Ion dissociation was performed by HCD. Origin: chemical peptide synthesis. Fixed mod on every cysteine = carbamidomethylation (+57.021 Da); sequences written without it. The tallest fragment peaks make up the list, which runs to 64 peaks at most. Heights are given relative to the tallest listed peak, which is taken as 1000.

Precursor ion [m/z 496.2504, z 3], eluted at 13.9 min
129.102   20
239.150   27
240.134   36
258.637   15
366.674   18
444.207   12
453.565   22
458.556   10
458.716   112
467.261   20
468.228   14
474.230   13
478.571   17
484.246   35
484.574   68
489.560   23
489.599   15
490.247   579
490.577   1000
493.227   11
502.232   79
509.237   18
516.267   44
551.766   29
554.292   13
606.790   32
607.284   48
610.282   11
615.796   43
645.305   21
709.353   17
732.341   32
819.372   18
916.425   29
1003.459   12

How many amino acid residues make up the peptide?
Number of residues: 13.

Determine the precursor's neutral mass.
M = (m/z − 1.00728) × 3 = 1485.729 Da.

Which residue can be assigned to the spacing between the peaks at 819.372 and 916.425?
The observed gap, 97.053, agrees with the residue mass of proline (P), 97.053.

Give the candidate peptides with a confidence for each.
QKQVSPSSEGHFR, near certain

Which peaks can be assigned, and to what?
239.150 -> b2-H2O, 240.134 -> b2-NH3, 258.637 -> y4++, 366.674 -> y6++, 453.565 -> y12+++, 458.716 -> y8++, 467.261 -> b4-NH3, 490.247 -> parent-H2O+++, 490.577 -> parent-NH3+++, 493.227 -> y9-H2O++, 502.232 -> y9++, 516.267 -> y4, 551.766 -> y10++, 554.292 -> b5-NH3, 606.790 -> y11-H2O++, 607.284 -> y11-NH3++, 615.796 -> y11++, 645.305 -> y5, 732.341 -> y6, 819.372 -> y7, 916.425 -> y8, 1003.459 -> y9